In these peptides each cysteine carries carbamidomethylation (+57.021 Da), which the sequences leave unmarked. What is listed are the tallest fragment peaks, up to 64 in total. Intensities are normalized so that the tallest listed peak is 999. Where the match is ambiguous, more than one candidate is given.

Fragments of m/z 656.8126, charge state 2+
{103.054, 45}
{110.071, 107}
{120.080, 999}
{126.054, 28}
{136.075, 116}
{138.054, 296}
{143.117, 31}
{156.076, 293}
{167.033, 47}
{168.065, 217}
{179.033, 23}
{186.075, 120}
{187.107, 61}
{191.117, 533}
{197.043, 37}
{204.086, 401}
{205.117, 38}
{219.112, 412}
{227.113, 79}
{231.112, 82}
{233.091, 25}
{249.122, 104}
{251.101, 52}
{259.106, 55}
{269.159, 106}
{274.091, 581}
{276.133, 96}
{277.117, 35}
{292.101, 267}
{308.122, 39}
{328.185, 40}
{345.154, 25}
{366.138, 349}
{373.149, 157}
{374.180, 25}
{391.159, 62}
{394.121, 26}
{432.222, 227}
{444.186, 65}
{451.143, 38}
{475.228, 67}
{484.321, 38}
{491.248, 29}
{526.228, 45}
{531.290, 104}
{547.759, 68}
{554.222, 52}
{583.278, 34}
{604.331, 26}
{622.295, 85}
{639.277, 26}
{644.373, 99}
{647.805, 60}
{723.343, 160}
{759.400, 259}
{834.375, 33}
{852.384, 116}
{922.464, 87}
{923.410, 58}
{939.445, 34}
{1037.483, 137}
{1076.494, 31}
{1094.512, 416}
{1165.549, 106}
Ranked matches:
1. FAGN(+0.98)YDLVYLH	very strong
Molecular formula: C63H85N13O18
Calculated monoisotopic mass: 1311.6136 Da
Explained intensity: 56%
Cleavages seen: 10 of 10
Organism: Homo sapiens
Observed mass: 1311.611 Da
Order not shown by the fragments: none
Ions assigned:
110.071  imm H
120.080  imm F
136.075  imm Y
156.076  y1
191.117  a2
219.112  b2
269.159  y2
276.133  b3
328.185  DLV internal
373.149  b4-H2O
391.159  b4
394.121  N(+0.98)YD internal
432.222  y3
451.143  GN(+0.98)YD internal
491.248  YDLV internal
526.228  a5
531.290  y4
547.759  y9++
554.222  b5
583.278  y10++
644.373  y5
647.805  p-H2O++
759.400  y6
922.464  y7
1037.483  y8
1076.494  y9-H2O
1094.512  y9
1165.549  y10
Looks chimeric with: EFNAETFTFHA (2+), giving y2 227.113, b2 277.117, y3 374.180, y4 475.228, y5 622.295, y6 723.343, y7 852.384

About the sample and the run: Organism of origin: Homo sapiens. Sample details: material: urine. Fragmentation: HCD.